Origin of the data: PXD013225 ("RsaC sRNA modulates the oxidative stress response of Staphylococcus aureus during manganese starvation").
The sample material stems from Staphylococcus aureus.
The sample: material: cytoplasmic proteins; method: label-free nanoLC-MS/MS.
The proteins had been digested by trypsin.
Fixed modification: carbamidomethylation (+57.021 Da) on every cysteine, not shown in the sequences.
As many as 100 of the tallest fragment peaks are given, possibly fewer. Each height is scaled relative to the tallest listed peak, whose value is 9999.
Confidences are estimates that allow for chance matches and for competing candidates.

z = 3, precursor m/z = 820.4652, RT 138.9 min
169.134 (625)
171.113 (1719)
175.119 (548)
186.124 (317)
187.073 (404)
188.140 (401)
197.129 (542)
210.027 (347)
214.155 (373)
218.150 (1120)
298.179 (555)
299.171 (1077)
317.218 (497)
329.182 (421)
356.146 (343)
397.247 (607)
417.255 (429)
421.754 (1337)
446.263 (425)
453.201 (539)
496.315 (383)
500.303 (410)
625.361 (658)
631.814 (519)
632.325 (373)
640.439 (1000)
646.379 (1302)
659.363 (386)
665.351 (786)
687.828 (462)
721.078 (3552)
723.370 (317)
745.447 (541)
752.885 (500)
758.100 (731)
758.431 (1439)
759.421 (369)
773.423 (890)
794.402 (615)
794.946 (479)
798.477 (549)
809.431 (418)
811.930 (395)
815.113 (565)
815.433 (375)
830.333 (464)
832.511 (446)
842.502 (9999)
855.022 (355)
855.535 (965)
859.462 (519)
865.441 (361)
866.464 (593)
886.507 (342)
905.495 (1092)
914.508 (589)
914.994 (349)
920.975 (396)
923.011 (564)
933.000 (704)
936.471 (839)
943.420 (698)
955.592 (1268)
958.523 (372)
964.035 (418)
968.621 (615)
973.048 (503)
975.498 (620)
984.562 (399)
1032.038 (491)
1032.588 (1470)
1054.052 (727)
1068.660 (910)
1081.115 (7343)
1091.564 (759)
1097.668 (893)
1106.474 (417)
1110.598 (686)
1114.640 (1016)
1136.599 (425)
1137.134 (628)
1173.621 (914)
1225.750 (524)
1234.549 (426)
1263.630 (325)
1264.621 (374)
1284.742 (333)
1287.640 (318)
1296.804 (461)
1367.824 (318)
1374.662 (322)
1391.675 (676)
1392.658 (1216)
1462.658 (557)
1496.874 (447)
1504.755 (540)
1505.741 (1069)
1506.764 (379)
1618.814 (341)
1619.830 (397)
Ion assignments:
y2: 218.150
y3: 317.218
y6: 640.439
y8: 855.535
y9: 968.621
y10: 1097.668
y11: 1225.750
y12: 1296.804
y13: 1367.824
y14: 1496.874
y15^2: 798.477
y16^2: 855.022
y19^2: 1032.588
y20^2: 1081.115
y20^3: 721.078
b2: 171.113
b3: 299.171
b15-17^2: 794.402
int(AKE): 329.182
int(PEE): 356.146
int(PPEE): 453.201
int(PPEELV): 665.351
Candidates:
1. GLQPPEELVEAAKELNTPLIVAK: 99%
Calculated monoisotopic mass: 2458.3683 Da; Backbone bonds with an ion: 15 of 22; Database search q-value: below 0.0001; Organism: Staphylococcus aureus; Stretches of unproven order: G1-L2, P5-E7, N16-T17, P18-I20, A22-K23
Further peaks fit a co-eluting peptide: KIGMTQVFGENGELIPVTVVEAK/3 at m/z 820.44, with y4 446.263, y6 646.379, y7 745.447, b7 758.431, y8 842.502, b8 905.495, y9 955.592, b10 1091.564, b13 1391.675, b14 1504.755